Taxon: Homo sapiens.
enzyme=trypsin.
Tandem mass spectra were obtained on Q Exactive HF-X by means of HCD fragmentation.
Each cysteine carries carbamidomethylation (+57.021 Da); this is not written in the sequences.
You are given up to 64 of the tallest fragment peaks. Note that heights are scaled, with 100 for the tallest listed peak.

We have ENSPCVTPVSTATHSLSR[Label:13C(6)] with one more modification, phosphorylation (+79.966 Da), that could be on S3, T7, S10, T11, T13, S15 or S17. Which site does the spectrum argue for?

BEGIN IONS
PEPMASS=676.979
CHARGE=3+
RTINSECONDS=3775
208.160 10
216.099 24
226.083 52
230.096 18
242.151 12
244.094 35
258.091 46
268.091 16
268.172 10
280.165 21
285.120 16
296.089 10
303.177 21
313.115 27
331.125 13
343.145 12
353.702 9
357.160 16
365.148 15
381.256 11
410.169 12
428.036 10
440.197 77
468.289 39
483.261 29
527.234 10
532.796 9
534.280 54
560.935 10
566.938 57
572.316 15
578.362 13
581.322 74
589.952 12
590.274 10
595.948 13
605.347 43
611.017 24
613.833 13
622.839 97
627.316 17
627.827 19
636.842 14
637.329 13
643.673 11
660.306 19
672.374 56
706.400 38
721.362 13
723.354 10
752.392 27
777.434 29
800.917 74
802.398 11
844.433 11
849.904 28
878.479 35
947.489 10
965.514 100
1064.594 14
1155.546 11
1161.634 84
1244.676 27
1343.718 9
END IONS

It is T7, and not S10, that fits y11^2 at 581.322, y9 at 965.514 and y11 at 1161.634. There is a fit between b3 at 331.125, y13^2 at 721.362 and y15^2 at 849.904 and T7, and none between b3 at 331.125, y13^2 at 721.362 and y15^2 at 849.904 and S3. Putting the modification on T7 matches y11^2 at 581.322, y9 at 965.514 and y11 at 1161.634; putting it on T11 does not. Position of the modification: T7. Written out: ENSPCVT[Phospho]PVSTATHSLSR[Label:13C(6)].

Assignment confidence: high, 99%
Assignments: 216.099: a2; 226.083: b2-18; 230.096: int PC-28; 244.094: b2; 258.091: int PC; 268.172: y2; 303.177: y5^2; 313.115: b3-18; 331.125: b3; 353.702: y6^2; 357.160: int PCV; 381.256: y3; 410.169: b4-18; 468.289: y4; 483.261: y9^2; 532.796: y10^2; 566.938: y15^3; 572.316: y11-18^2; 581.322: y11^2; 595.948: y16^3; 605.347: y5; 622.839: y12-98^2; 672.374: y13-98^2; 706.400: y6; 721.362: y13^2; 752.392: y14-98^2; 777.434: y7; 800.917: y15-98^2; 844.433: y16-98^2; 849.904: y15^2; 878.479: y8; 965.514: y9; 1161.634: y11; 1244.676: y12-98